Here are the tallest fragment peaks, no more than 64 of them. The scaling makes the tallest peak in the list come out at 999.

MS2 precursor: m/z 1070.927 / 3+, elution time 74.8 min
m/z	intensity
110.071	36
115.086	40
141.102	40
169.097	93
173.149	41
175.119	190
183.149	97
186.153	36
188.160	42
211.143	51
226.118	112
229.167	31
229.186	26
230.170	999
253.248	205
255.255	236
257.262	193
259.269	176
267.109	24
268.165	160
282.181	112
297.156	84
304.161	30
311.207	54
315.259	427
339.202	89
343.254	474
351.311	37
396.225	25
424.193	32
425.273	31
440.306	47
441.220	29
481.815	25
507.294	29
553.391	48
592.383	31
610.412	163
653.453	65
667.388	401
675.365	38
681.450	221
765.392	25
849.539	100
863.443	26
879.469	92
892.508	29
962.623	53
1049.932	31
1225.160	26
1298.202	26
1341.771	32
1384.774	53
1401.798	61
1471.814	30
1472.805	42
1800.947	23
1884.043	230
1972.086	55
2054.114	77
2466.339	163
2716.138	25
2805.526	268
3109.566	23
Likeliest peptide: [+229.1629]-LPLGAPALM[+15.9949]MSPQAVSPGLVRPDLLHER
Conf.: 55%
Next best: [+229.1629]-LPLGAPALMM[+15.9949]SPQAVSPGLVRPDLLHER (40%)
The doubt is over which residue is modified.
Protein: Oil body-associated protein 2A (KIW84_015179, A0A9D5BQ22); Protein positions: 165-192; Organism: Pisum sativum; Neutral mass: 3209.759 Da
Fragment matches (first sequence):
175.119 → y1
304.161 → y2
441.220 → y3
667.388 → y5
879.469 → y7
1401.798 → y12
1884.043 → y17
343.254 → b1
440.306 → b2
553.391 → b3
610.412 → b4
681.450 → b5
849.539 → b7
962.623 → b8
424.193 → y3-NH3
765.392 → y6-NH3
1384.774 → y12-NH3
1471.814 → y13-NH3
2466.339 → y23-CH4SO
315.259 → a1
653.453 → a5
141.102 → internal-AP-CO
169.097 → internal-AP
183.149 → internal-PL-CO
211.143 → internal-PL
226.118 → internal-PQ
267.109 → internal-HE
268.165 → internal-PLG
282.181 → internal-PAL
297.156 → internal-PQA
339.202 → internal-PLGA
396.225 → internal-PQAV
507.294 → internal-PLGAPA
110.071 → immonium H
230.170 → intact tag
1472.805 → y13-NH3 iso1

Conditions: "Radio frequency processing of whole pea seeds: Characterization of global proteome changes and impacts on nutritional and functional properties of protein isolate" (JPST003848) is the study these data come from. Sample: Lathyrus oleraceus subsp. oleraceus. Recorded for this sample: material: seed protein isolate. Peptides were generated by digestion with trypsin. The instrument was Q Exactive.